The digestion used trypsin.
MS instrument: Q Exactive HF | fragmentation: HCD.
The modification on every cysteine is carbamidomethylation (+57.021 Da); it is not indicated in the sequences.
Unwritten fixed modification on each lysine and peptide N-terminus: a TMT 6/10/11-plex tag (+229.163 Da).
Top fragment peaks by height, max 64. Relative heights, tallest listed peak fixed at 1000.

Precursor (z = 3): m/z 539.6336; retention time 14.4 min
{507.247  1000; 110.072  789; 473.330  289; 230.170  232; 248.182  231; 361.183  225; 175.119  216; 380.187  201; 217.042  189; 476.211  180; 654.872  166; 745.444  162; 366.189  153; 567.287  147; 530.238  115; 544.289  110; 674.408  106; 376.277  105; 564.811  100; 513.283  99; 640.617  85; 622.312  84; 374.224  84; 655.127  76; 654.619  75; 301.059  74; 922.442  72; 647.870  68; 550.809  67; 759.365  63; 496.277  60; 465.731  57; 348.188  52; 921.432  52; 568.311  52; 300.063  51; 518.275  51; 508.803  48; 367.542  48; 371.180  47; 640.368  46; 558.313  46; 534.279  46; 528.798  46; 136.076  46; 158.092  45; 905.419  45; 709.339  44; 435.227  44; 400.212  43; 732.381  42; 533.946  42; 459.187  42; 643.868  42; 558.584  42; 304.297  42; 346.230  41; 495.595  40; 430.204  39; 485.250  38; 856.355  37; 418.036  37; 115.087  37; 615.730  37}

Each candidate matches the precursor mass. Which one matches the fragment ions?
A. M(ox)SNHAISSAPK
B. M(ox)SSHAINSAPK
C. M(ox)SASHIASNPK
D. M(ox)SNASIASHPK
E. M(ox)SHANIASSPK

C, i.e. M(ox)SASHIASNPK. b and y ions matched to peaks: 2 for A, 5 for B, 7 for C, 2 for D and 3 for E.

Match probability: 0.99
Explained peaks: imm(H) = 110.07, intact tag = 230.17, b5-H2O++ = 371.18, y1 = 376.28, b5++ = 380.19, y2 = 473.33, b4-CH4SO = 558.31, b4 = 622.31, y4 = 674.41, y5 = 745.44, b5 = 759.37